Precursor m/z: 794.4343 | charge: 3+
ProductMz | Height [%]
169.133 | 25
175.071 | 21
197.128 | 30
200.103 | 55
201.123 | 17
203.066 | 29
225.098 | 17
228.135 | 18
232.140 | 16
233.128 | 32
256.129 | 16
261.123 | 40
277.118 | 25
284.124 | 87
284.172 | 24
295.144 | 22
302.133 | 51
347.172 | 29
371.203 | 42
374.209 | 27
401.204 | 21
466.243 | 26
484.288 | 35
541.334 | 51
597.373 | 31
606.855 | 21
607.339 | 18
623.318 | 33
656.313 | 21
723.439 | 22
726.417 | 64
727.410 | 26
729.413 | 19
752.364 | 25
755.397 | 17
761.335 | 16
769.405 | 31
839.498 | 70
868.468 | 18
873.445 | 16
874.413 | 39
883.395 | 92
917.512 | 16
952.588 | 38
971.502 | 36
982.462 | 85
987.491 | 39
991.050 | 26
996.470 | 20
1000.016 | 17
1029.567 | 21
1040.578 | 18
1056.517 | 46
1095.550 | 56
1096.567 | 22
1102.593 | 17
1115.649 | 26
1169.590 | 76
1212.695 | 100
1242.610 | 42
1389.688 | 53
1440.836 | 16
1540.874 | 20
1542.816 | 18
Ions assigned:
mz,ion
284.172,y2 +HK
371.203,y3 +S
484.288,y4 +L
597.373,y5 +I
726.417,y6 +E
839.498,y7 +I
952.588,y8 +L
1115.649,y9 +Y
1212.695,y10 +P
606.855,y10++
1540.874,y13 +TNI
917.512,y16++ +GVH
991.050,y17++ +F
1040.578,y18++ +V
203.066,b2 +DS
302.133,b3 +V
401.204,b4 +V
1056.517,b10
1169.590,b11 +I
1542.816,b14 +PYL
284.124,b3-H2O
175.071,a2
201.123,int(LS)
225.098,int(SH)
228.135,int(NI)
233.128,int(PY-CO)
261.123,int(PY)
374.209,int(IPY)
466.243,int(HTNI)
Top hit: DSVVFGVHTNIPYLIEILSHK (prob. 0.99)
Mods: none; Theoretical neutral mass: 2380.2791 Da; Share of listed intensity explained: 49%; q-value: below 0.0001
Another precursor seems to contribute: AQFFLVMEYVEGR, charge 2, m/z 794.90; its peaks: b2 200.103, y2 232.140, b3 347.172, y5 623.318, y7 883.395, y8 982.462, y9 1095.550, y11 1389.688

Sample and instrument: Experimental condition: organism: Bdellovibrio bacteriovorus; material: cells; extract: whole cell extract; method: Q Exactive, HCD, 120 min gradient. The proteins were cleaved with trypsin. MS/MS fragmentation: HCD.